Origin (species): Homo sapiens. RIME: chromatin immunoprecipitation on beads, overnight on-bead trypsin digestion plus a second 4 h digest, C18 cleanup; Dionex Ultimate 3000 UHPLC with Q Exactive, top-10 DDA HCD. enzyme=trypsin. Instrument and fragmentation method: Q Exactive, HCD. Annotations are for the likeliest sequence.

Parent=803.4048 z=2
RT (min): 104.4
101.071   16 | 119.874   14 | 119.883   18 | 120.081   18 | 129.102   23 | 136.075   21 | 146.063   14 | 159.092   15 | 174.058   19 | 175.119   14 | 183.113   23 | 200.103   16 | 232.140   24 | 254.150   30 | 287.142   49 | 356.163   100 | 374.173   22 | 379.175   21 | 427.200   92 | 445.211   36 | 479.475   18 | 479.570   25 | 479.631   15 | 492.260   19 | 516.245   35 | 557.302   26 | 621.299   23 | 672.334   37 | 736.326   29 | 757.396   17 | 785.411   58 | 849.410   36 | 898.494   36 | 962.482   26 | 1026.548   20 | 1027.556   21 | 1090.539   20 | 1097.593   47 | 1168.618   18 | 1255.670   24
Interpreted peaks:
m/z 101.071: immonium Q
m/z 146.063: a1
m/z 174.058: b1
m/z 175.119: y1
m/z 200.103: int(AQ)
m/z 232.140: y2
m/z 287.142: b2
m/z 356.163: b3-H2O
m/z 374.173: b3
m/z 379.175: y3
m/z 427.200: b4-H2O
m/z 445.211: b4
m/z 492.260: y4
m/z 516.245: b5
m/z 557.302: y5-CH4SO
m/z 621.299: y5
m/z 672.334: y6-CH4SO
m/z 736.326: y6
m/z 757.396: b7
m/z 785.411: y7-CH4SO
m/z 849.410: y7
m/z 898.494: y8-CH4SO
m/z 962.482: y8
m/z 1026.548: y9-CH4SO
m/z 1027.556: y9-CH4SO iso1
m/z 1090.539: y9
m/z 1097.593: y10-CH4SO
Candidates, best first:
#1 (+42.01)-MISAAQLLDELM(+15.99)GR (99%)
PTMs: acetylation on the N-terminus and oxidation on M12 | Formula: C67H116N18O23S2 | Monoisotopic mass: 1604.7902 Da | Explained intensity: 77% | Bond coverage: 13 of 13 | Source protein: Luc7-like protein 3 (LUC7L3, O95232) | Protein positions: 1-14